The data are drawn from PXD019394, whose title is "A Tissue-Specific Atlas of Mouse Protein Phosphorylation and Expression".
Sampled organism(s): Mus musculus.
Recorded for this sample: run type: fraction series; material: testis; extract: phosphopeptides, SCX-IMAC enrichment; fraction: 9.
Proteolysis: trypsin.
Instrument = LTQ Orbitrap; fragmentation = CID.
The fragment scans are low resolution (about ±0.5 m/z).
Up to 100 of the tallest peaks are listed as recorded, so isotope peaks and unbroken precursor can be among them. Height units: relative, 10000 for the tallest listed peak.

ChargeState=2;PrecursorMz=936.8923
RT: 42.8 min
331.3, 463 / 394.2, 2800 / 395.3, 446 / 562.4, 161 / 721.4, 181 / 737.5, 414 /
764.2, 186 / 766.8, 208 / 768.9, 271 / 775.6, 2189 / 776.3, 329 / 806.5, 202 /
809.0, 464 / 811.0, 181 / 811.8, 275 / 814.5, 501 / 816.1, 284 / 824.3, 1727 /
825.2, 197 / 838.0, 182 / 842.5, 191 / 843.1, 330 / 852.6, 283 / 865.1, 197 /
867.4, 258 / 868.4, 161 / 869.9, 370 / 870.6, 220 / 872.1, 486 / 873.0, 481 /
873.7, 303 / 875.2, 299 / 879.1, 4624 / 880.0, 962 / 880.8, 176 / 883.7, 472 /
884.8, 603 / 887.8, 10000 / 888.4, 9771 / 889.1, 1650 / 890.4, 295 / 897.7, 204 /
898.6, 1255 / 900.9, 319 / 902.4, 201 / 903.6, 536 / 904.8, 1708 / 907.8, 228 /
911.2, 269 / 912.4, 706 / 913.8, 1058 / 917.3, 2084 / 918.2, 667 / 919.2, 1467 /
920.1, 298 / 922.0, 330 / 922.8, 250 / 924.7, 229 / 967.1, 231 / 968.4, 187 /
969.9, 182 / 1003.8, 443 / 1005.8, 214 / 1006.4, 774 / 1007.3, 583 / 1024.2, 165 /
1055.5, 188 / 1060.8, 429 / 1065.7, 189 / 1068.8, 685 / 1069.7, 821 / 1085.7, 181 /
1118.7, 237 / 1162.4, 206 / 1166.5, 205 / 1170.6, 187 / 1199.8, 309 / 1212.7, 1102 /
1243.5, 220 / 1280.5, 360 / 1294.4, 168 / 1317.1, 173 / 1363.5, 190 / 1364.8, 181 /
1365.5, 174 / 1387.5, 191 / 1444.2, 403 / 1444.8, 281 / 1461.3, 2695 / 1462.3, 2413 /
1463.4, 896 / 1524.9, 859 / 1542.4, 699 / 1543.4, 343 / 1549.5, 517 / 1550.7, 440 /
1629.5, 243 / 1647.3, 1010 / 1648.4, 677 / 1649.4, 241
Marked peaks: 1006.4 y9; 1166.5 y10; 1461.3 y12; 1647.3 y13; 824.3 y13^2; 1280.5 b10; 1542.4 b12; 1549.5 y13-98; 775.6 y13-98^2; 394.2 b3-18; 887.8 precursor-98^2; 395.3 b3-18 isotope; 1007.3 y9 isotope; 1462.3 y12 isotope; 1543.4 b12 isotope; 1550.7 y13-98 isotope; 1648.4 y13 isotope
Proposed sequence: KPWS(ph)QC(cam)PGC(cam)VFDSPK
Match confidence: firm, 98%
Theoretical neutral mass: 1871.7736 Da | Precursor error: -1.9 ppm | Share of listed intensity explained: 36% | Observed mass: 1871.770 Da | Residues the ladder does not order: K1-P2, S4-Q5, P7-V10, F11-D12, S13-K15